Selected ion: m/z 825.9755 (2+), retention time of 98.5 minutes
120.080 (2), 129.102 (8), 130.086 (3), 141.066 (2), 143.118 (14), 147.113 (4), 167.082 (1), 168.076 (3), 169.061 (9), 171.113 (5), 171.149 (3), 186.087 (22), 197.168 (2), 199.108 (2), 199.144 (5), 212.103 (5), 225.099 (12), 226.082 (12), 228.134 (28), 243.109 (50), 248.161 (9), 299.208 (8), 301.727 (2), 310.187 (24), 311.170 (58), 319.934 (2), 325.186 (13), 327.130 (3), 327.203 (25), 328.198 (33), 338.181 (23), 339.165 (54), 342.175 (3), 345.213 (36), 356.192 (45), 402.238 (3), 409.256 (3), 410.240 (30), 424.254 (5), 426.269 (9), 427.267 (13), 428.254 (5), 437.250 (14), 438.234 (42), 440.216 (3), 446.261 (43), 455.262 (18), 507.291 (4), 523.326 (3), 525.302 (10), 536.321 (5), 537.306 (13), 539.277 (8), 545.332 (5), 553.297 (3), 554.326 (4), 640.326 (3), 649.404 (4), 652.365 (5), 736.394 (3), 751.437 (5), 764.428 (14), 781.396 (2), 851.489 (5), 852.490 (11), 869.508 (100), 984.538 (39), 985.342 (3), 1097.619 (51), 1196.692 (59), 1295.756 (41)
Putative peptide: QGGIVVIDPNLVTPTK (high)
Modified residues: none
Calculated monoisotopic mass: 1649.9352 Da
Share of listed intensity explained: 83%
Measured neutral mass: 1649.936 Da
Matched peaks: y1 = 147.113 | y2 = 248.161 | y3 = 345.213 | y4 = 446.261 | y5 = 545.332 | y8 = 869.508 | y9 = 984.538 | y10 = 1097.619 | y11 = 1196.692 | y12 = 1295.756 | b2 = 186.087 | b3 = 243.109 | b4 = 356.192 | b5 = 455.262 | b6 = 554.326 | y1-H2O = 129.102 | y1-NH3 = 130.086 | y3-H2O = 327.203 | y4-H2O = 428.254 | y8-NH3 = 852.490 | b2-H2O = 168.076 | b2-NH3 = 169.061 | b3-H2O = 225.099 | b3-NH3 = 226.082 | b4-H2O = 338.181 | b4-NH3 = 339.165 | b5-H2O = 437.250 | b5-NH3 = 438.234 | b6-H2O = 536.321 | b6-NH3 = 537.306 | b7-H2O = 649.404 | b8-H2O = 764.428 | a4 = 328.198 | a5 = 427.267 | internal GI-CO = 143.118 | internal GI = 171.113 | internal VV-CO = 171.149 | internal TP = 199.108 | internal VV = 199.144 | internal PN = 212.103 | internal NL = 228.134 | internal PNL = 325.186 | internal DPN = 327.130 | internal PNLV = 424.254 | internal IDPN = 440.216 | internal PNLVT = 525.302

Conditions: Sample conditions: organism: Helicobacter pylori. Digestion: trypsin.